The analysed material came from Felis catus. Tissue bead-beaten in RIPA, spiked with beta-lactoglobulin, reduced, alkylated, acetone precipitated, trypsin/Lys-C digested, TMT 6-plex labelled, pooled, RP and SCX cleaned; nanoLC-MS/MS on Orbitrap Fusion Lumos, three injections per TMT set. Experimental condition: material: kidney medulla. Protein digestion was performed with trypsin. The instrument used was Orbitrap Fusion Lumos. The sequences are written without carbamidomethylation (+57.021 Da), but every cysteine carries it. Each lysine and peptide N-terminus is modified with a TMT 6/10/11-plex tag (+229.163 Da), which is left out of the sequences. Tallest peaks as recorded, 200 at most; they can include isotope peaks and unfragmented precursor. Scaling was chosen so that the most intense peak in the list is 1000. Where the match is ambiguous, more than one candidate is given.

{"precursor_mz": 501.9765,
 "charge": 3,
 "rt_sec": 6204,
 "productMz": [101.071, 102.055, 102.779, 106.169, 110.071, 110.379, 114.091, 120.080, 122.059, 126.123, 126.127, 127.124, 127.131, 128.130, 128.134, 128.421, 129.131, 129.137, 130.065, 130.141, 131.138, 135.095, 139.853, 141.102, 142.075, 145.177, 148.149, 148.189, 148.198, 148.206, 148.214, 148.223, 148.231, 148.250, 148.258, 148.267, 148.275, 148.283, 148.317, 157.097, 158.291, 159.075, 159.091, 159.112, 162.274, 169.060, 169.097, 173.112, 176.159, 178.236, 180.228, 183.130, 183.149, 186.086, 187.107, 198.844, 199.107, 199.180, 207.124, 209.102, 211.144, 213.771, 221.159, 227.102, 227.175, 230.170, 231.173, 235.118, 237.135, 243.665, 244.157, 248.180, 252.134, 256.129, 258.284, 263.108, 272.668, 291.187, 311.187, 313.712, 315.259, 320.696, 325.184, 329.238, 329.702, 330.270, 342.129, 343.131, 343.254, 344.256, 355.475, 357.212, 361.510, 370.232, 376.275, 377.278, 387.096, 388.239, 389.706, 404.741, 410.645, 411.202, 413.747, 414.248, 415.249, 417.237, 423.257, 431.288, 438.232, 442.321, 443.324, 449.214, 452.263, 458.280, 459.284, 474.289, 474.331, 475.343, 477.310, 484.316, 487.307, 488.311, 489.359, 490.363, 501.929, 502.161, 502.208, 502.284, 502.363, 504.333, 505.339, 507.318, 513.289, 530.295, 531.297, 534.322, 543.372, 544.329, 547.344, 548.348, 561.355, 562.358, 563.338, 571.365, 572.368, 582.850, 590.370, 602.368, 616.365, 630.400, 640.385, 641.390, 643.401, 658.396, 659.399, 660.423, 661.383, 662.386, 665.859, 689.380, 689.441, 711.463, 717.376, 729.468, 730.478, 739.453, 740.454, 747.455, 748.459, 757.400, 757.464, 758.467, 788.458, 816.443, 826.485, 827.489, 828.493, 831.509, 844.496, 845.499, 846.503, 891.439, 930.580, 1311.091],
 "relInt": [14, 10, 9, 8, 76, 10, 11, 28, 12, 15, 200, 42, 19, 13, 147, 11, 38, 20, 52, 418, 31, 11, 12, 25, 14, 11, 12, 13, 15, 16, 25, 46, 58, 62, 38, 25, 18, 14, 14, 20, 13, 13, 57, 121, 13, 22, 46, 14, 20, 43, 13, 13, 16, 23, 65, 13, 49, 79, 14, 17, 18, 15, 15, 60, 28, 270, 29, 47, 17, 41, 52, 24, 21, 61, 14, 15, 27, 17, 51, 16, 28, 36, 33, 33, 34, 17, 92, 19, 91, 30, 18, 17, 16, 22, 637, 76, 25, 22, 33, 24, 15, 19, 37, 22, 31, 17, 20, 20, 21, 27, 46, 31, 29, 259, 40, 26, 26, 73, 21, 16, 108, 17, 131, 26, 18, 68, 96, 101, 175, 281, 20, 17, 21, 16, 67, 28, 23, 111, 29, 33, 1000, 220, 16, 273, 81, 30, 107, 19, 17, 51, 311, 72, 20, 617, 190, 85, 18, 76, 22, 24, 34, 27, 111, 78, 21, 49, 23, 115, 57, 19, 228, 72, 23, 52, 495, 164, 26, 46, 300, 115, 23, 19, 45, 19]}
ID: LDLSVSVGQK, probability 99%
Elemental formula: C61[13C]8H120N14[15N]2O20 | Calculated mass: 1502.9074 Da | Bond coverage: 9 of 9 | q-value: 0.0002 | Protein match: Carboxylesterase 5A (CES5A, Q8I034) | Position in protein: 521-530 | Taxon: Felis catus
Peak annotations: immonium Q at 101.071 | reporter at 126.123 | reporter at 126.127 | reporter at 127.124 | reporter at 127.131 | reporter at 128.130 | reporter at 128.134 | reporter at 129.131 | reporter at 129.137 | reporter at 130.141 | reporter at 131.138 | int. VG at 157.097 | int. SV-CO at 159.112 | int. SV-H2O at 169.097 | int. GQ at 186.086 | int. SV at 187.107 | tag ion at 230.170 | tag ion 13C at 231.173 | y_2-NH3++ at 244.157 | y_3-NH3++ at 272.668 | a_1+ at 315.259 | b_1+ at 343.254 | b_1+ 13C at 344.256 | y_1+ at 376.275 | y_1+ 13C at 377.278 | y_6-NH3++ at 415.249 | b_2+ at 458.280 | b_2+ 13C at 459.284 | y_2-NH3+ at 487.307 | y_2-NH3+ 13C at 488.311 | y_2+ at 504.333 | y_2+ 13C at 505.339 | a_3+ at 543.372 | y_3-NH3+ at 544.329 | y_3+ at 561.355 | y_3+ 13C at 562.358 | b_3+ at 571.365 | b_3+ 13C at 572.368 | a_4+ at 630.400 | b_4-H2O+ at 640.385 | b_4-H2O+ 13C at 641.390 | y_4-NH3+ at 643.401 | b_4+ at 658.396 | b_4+ 13C at 659.399 | y_4+ at 660.423 | a_5+ at 729.468 | a_5+ 13C at 730.478 | b_5-H2O+ at 739.453 | b_5-H2O+ 13C at 740.454 | y_5+ at 747.455 | y_5+ 13C at 748.459 | b_5+ at 757.464 | b_5+ 13C at 758.467 | b_6-H2O+ at 826.485 | b_6-H2O+ 13C at 827.489 | b_6-H2O+ 13C2 at 828.493 | b_6+ at 844.496 | b_6+ 13C at 845.499 | b_6+ 13C2 at 846.503